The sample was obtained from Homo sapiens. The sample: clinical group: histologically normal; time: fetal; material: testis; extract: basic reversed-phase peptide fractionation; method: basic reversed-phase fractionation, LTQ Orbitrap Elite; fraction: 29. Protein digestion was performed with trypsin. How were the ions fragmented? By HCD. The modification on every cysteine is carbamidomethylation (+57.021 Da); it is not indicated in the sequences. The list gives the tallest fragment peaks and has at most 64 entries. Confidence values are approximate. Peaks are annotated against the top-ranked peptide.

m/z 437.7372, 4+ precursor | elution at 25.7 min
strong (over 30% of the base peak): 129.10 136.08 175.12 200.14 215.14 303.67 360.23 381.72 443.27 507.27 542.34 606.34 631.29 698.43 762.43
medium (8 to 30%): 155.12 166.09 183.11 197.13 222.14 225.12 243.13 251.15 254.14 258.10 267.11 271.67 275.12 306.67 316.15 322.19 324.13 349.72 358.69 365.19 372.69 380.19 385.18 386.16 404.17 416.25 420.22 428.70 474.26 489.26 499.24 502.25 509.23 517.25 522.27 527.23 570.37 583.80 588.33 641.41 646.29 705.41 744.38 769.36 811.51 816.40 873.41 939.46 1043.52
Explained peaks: 175.12 [y1 +R] | 360.23 [y3 +GK] | 507.27 [y4 +M(+15.99)] | 254.14 [y4^2] | 606.34 [y5 +V] | 303.67 [y5^2] | 705.41 [y6 +V] | 762.43 [y7 +G] | 381.72 [y7^2] | 365.19 [b3 +NLH] | 502.25 [b4 +H] | 631.29 [b5 +E] | 316.15 [b5^2] | 744.38 [b6 +L] | 372.69 [b6^2] | 873.41 [b7 +E] | 1043.52 [b9 +LG] | 522.27 [b9^2] | 443.27 [y4-CH4SO] | 489.26 [y4-H2O] | 222.14 [y4-CH4SO^2] | 542.34 [y5-CH4SO] | 271.67 [y5-CH4SO^2] | 641.41 [y6-CH4SO] | 698.43 [y7-CH4SO] | 349.72 [y7-CH4SO^2] | 811.51 [y8-CH4SO] | 428.70 [b7-NH3^2] | 200.14 [a2] | 474.26 [a4] | 215.14 [internal-EL-CO] | 225.12 [internal-EL-H2O] | 243.13 [internal-EL] | 251.15 [internal-LH] | 267.11 [internal-HE] | 275.12 [internal-HH] | 380.19 [internal-HEL] | 386.16 [internal-HHE-H2O] | 404.17 [internal-HHE] | 509.23 [internal-HELE] | 517.25 [internal-LHHE]
Rank 1: NLHHELELGVVM(+15.99)GKR
Confidence: 99%
Other possibilities: none found
Molecular formula: C75H126N24O22S
Monoisotopic mass: 1746.9199 Da
Precursor mass error: -0.1 ppm
Bond coverage: 11 of 14
Protein match: Oxaloacetate tautomerase FAHD1, mitochondrial (FAHD1, Q6P587)
Residues: 64-78
Protein's organism: Homo sapiens
Neutral mass: 1746.920 Da
Order not shown by the fragments: N1-H3, G13-K14